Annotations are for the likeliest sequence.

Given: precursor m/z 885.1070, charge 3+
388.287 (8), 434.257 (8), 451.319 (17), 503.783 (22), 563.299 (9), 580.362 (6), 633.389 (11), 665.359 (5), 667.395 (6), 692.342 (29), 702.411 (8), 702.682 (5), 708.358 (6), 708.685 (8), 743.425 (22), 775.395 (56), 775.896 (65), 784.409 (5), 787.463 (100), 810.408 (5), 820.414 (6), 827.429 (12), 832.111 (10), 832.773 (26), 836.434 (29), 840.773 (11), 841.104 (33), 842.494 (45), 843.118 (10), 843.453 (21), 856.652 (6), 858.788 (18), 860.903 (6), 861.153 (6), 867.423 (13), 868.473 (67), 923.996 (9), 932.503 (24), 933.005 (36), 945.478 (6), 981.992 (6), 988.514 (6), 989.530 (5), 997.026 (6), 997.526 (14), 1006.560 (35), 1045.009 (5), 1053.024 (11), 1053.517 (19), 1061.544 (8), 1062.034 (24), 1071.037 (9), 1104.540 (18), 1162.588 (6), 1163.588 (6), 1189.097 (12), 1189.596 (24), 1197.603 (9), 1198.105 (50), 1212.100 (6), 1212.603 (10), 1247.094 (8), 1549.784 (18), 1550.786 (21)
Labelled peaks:
ion	m/z
y1 +K[+304.2071]	451.32
y2 +E	580.36
y3 +S	667.40
y6 +S[+79.9663]NR	1104.54
b1 +[+304.2071]-E	434.26
b2 +E	563.30
b3 +E	692.34
b10	1549.78
b10²⁺	775.40
y6-H3PO4	1006.56
y6-H3PO4²⁺	503.78
y11-H3PO4²⁺	827.43
y11-H2O²⁺	867.42
y13-H3PO4²⁺	932.50
y14-H3PO4²⁺	997.03
y15-H3PO4²⁺	1061.54
b15-H3PO4²⁺	1053.02
b10²⁺ M+1	775.90
y13-H3PO4²⁺ M+1	933.01
y14-H3PO4²⁺ M+1	997.53
b15-H3PO4²⁺ M+1	1053.52
b10 M+1	1550.79
Ranking: {"[+304.2071]-EEEPIFTRQDS[+79.9663]NRSEK[+304.2071]": "about even, 60%", "[+304.2071]-EEEPIFTRQDSNRS[+79.9663]EK[+304.2071]": "about even, 40%"}
The peaks do not settle the modification site.
Precursor neutral mass: 2652.299 Da

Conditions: This sample is of Mus musculus origin. Sample conditions: material: bone marrow-derived macrophages. Digested with trypsin. Precursors were fragmented using CID; instrument: Orbitrap Eclipse.